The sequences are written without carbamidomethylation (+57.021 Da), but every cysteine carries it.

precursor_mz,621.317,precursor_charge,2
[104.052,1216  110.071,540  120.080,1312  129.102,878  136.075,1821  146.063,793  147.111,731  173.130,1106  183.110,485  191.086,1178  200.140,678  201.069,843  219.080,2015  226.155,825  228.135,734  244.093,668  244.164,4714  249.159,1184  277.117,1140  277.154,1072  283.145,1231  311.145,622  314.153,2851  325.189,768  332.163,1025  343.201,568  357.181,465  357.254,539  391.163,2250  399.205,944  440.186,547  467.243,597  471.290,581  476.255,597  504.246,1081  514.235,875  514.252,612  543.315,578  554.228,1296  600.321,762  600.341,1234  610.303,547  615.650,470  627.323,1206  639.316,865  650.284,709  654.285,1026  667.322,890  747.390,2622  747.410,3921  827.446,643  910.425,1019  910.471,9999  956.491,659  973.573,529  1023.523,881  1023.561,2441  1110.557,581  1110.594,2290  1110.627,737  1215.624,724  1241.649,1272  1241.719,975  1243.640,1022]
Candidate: MSIYFENIPK, probability 99%
Modified residues: none | Matched intensity: 65% | Cleavages seen: 9 of 9 | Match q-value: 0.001 | Observed mass: 1240.619 Da | Residues whose order the peaks leave open: none
Matched peaks: 104.05: immonium M; 120.08: immonium F; 129.10: y1-18; 136.08: immonium Y; 147.11: y1; 191.09: a2; 200.14: int NI-28; 201.07: b2-18; 219.08: b2; 226.16: y2-18; 228.14: int NI; 244.09: int EN; 244.16: y2; 249.16: int IY-28; 277.12: int FE; 277.15: int IY; 314.15: b3-18; 325.19: int NIP; 332.16: b3; 357.18: int ENI; 357.25: y3; 391.16: int FEN; 440.19: int YFE; 471.29: y4; 504.25: int FENI; 554.23: int YFEN; 600.34: y5; 747.41: y6; 910.47: y7; 1023.56: y8; 1110.59: y9

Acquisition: Taxonomy: Schistosoma haematobium. Cleaved with trypsin. Spectra from TripleTOF 5600.